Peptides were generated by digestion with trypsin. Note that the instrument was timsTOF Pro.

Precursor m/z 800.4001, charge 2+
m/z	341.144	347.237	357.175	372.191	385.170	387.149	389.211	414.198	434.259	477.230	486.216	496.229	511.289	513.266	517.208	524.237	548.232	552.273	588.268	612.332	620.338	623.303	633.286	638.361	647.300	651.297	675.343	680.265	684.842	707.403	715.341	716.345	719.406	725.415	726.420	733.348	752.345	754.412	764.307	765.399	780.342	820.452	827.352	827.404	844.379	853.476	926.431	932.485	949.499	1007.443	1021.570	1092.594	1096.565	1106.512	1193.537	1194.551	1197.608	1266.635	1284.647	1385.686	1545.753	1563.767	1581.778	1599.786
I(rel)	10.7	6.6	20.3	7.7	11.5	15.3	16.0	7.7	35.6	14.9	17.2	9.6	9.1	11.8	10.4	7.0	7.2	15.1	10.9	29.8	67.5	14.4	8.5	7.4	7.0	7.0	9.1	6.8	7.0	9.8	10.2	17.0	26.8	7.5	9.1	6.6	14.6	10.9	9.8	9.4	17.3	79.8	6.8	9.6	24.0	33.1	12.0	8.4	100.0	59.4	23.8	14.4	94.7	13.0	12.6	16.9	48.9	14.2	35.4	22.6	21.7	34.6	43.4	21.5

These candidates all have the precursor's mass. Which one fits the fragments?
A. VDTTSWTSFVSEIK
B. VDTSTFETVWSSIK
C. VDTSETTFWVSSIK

B - VDTSTFETVWSSIK. b and y ions matched to peaks: 3 for A, 11 for B and 5 for C.

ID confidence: very strong, 99%
Peak annotations: 385.170: b4-H2O; 434.259: y4; 477.230: internal FETV; 486.216: b5-H2O; 620.338: y5; 623.303: a6; 633.286: b6-H2O; 651.297: b6; 684.842: y12-NH3++; 719.406: y6; 752.345: a7; 780.342: b7; 820.452: y7; 949.499: y8; 1096.565: y9; 1197.608: y10; 1266.635: y11-H2O; 1284.647: y11; 1385.686: y12; 1599.786: p
Probably mixed in: VQEVGVLQPAAISVYEYYNQK (3+), giving 357.175: b3; 389.211: y3; 513.266: b5; 552.273: y4; 612.332: b6; 715.341: y5; 725.415: b7; 844.379: y6; 853.476: b8; 1007.443: y7; 1021.570: b10; 1106.512: y8; 1193.537: y9; 1545.753: y13